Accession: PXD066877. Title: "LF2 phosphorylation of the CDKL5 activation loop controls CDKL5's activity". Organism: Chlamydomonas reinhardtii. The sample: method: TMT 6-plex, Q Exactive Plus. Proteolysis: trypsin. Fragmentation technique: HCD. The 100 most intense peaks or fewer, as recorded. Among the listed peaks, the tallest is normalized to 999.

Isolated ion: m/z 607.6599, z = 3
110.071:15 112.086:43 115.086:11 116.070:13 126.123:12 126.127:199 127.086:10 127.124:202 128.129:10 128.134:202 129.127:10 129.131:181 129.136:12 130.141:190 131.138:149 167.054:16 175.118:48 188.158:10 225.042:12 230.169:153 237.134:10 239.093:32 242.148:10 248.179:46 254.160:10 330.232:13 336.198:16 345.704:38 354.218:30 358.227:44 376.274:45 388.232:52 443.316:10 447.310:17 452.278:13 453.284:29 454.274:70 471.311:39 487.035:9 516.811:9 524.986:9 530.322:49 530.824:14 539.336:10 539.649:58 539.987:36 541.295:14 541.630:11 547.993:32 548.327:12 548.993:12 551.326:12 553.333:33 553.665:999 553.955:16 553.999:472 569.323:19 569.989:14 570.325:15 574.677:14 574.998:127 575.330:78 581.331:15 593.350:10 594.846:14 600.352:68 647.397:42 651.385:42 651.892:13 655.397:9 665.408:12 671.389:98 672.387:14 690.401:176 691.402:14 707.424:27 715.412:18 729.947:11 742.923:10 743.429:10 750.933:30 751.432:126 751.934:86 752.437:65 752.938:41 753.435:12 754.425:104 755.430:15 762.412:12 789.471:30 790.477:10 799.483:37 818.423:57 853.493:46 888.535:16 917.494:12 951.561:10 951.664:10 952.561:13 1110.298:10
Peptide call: (tmt)-QLEAM(ox)VVPRPIS(ph)R
Reliability: confident
Lower-ranked matches: none close
Modified residues: a TMT 6/10/11-plex tag on the N-terminus, oxidation on M5 and phosphorylation on S12; Calculated monoisotopic mass: 1819.9582 Da; Error: -0.2 ppm; Share of listed intensity explained: 42%; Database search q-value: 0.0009; Protein match: Uncharacterized protein (CHLRE_04g217914v5, A0A2K3DTF4); Residues: 1182-1194; Taxon: Chlamydomonas reinhardtii; Measured neutral mass: 1819.958 Da; Order not shown by the fragments: V7-S12
Identified fragments: imm(R-NH3) 112.09 | tag reporter 126.12 | tag reporter 126.13 | tag reporter 127.12 | tag reporter 128.13 | tag reporter 128.13 | tag reporter 129.13 | tag reporter 129.13 | tag reporter 129.14 | tag reporter 130.14 | tag reporter 131.14 | y1 175.12 | whole tag 230.17 | a1 330.23 | y6-H3PO4^2 354.22 | b1 358.23 | a2 443.32 | y8-H3PO4^2 453.28 | y4-H3PO4 454.27 | b2 471.31 | parent-H3PO4^3 575.00 | parent-H3PO4^3 iso1 575.33 | b3 600.35 | b4 671.39 | b4 iso1 672.39 | y6-H3PO4 707.42 | b5-CH4SO 754.43 | b5-CH4SO iso1 755.43 | b5 818.42 | b6-CH4SO 853.49 | b6 917.49 | b7-CH4SO 952.56